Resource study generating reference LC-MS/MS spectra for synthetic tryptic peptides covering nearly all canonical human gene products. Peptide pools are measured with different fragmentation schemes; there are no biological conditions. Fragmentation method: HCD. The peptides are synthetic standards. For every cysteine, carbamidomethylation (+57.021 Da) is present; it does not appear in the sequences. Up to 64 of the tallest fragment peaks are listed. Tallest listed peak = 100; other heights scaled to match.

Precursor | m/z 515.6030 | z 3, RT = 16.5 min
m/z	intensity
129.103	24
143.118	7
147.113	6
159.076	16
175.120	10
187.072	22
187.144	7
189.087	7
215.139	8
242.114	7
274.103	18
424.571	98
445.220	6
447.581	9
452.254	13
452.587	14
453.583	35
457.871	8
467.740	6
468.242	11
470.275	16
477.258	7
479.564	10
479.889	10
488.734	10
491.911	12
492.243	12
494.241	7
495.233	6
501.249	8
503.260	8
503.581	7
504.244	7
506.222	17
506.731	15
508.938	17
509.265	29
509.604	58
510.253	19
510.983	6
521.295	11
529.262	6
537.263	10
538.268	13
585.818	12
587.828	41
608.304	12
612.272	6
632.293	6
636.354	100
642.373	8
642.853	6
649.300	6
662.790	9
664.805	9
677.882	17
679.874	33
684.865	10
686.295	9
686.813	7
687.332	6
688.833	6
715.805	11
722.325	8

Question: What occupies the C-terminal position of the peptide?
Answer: It is arginine (R).

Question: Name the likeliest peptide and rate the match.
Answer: DASPPGRAHSVPTPR (99%)

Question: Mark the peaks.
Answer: {"a2": 159.076, "y1": 175.120, "b2": 187.072, "b3": 274.103, "y12^3": 424.571, "b9^2": 445.220, "y13^3": 453.583, "y4": 470.275, "b10^2": 488.734, "parent-H2O^3": 509.604, "b11-H2O^2": 529.262, "b11^2": 538.268, "y11^2": 587.828, "y12^2": 636.354, "y13^2": 679.874}